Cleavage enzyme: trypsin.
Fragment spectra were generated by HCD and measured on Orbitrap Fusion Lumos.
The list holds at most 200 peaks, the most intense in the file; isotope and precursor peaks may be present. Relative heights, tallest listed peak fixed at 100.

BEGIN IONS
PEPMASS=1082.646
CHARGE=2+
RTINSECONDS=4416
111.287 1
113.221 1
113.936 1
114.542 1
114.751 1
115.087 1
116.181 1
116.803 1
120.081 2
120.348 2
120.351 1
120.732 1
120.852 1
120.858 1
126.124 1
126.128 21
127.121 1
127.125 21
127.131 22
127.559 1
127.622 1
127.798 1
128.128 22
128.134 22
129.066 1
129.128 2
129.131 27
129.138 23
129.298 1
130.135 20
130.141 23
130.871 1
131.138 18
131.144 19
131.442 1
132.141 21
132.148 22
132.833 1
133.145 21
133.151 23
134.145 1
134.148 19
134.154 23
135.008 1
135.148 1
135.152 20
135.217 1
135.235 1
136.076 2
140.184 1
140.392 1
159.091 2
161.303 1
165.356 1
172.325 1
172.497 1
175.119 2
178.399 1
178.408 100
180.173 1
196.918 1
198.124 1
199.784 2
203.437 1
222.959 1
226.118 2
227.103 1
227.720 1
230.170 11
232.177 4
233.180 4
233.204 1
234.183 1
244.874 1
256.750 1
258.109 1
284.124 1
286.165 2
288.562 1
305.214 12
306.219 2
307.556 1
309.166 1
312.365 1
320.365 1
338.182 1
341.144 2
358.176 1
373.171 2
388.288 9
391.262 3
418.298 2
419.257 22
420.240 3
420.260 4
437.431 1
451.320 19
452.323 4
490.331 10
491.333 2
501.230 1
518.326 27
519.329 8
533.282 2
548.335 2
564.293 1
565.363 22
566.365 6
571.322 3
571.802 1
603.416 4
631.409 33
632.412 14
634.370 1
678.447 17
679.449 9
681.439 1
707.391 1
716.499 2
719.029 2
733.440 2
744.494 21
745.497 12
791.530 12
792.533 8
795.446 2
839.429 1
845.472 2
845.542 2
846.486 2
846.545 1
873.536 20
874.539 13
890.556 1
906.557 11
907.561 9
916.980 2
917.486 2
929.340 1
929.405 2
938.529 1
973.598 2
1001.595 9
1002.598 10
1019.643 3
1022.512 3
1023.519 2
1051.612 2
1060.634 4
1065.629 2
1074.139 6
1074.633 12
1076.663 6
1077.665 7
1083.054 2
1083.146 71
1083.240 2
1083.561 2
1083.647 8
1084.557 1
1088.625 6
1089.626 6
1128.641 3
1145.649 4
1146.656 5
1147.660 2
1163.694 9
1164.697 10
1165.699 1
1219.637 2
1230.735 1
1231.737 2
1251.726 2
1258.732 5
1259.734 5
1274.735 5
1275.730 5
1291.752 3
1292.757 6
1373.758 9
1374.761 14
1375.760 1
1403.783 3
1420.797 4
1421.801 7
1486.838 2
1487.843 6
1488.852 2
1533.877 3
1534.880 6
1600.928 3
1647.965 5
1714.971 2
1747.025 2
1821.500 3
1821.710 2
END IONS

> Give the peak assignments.
451.320 -> y1 +K[TMTpro]; 565.363 -> y2 +N; 678.447 -> y3 +L; 791.530 -> y4 +I; 906.557 -> y5 +D; 1019.643 -> y6 +I; 1076.663 -> y7 +G; 1163.694 -> y8 +S; 1291.752 -> y9 +Q; 1420.797 -> y10 +E; 1533.877 -> y11 +L; 419.257 -> b1 +[TMTpro]-N; 518.326 -> b2 +V; 631.409 -> b3 +L; 744.494 -> b4 +L; 873.536 -> b5 +E; 1001.595 -> b6 +Q; 1088.625 -> b7 +S; 1145.649 -> b8 +G; 1258.732 -> b9 +I; 1373.758 -> b10 +D; 1486.838 -> b11 +I; 548.335 -> y2-NH3; 1274.735 -> y9-NH3; 391.262 -> a1; 490.331 -> a2; 603.416 -> a3; 716.499 -> a4; 845.542 -> a5; 973.598 -> a6; 1060.634 -> a7; 1230.735 -> a9; 1074.139 -> precursor-NH3++; 258.109 -> int(EQ); 373.171 -> int(SGID); 305.214 -> cleaved tag; 126.124 -> reporter ion; 126.128 -> reporter ion; 127.121 -> reporter ion; 127.125 -> reporter ion; 127.131 -> reporter ion; 128.128 -> reporter ion; 128.134 -> reporter ion; 129.128 -> reporter ion; 129.131 -> reporter ion; 129.138 -> reporter ion; 130.135 -> reporter ion; 130.141 -> reporter ion; 131.138 -> reporter ion; 131.144 -> reporter ion; 132.141 -> reporter ion; 132.148 -> reporter ion; 133.145 -> reporter ion; 133.151 -> reporter ion; 134.145 -> reporter ion; 134.148 -> reporter ion; 134.154 -> reporter ion; 135.148 -> reporter ion; 135.152 -> reporter ion; 306.219 -> cleaved tag isotope; 420.260 -> b1 isotope; 452.323 -> y1 isotope; 491.333 -> a2 isotope; 519.329 -> b2 isotope; 566.365 -> y2 isotope; 632.412 -> b3 isotope; 679.449 -> y3 isotope; 745.497 -> b4 isotope; 792.533 -> y4 isotope; 846.545 -> a5 isotope; 874.539 -> b5 isotope; 907.561 -> y5 isotope; 1002.598 -> b6 isotope; 1074.633 -> precursor-NH3++ isotope; 1077.665 -> y7 isotope; 1089.626 -> b7 isotope; 1146.656 -> b8 isotope; 1147.660 -> b8 2nd isotope; 1164.697 -> y8 isotope; 1165.699 -> y8 2nd isotope; 1231.737 -> a9 isotope; 1259.734 -> b9 isotope; 1275.730 -> y9-NH3 isotope; 1374.761 -> b10 isotope; 1375.760 -> b10 2nd isotope; 1421.801 -> y10 isotope

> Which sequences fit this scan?
[TMTpro]-NVLLEQSGIDILNK[TMTpro] (near certain)

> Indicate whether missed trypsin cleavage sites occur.
No.

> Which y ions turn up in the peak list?
y1, y2, y3, y4, y5, y6, y7, y8, y9, y10 and y11.

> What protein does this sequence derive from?
F-actin-uncapping protein LRRC16A (CARMIL1, Q5VZK9), residues 820 to 833.

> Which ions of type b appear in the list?
b1, b2, b3, b4, b5, b6, b7, b8, b9, b10 and b11.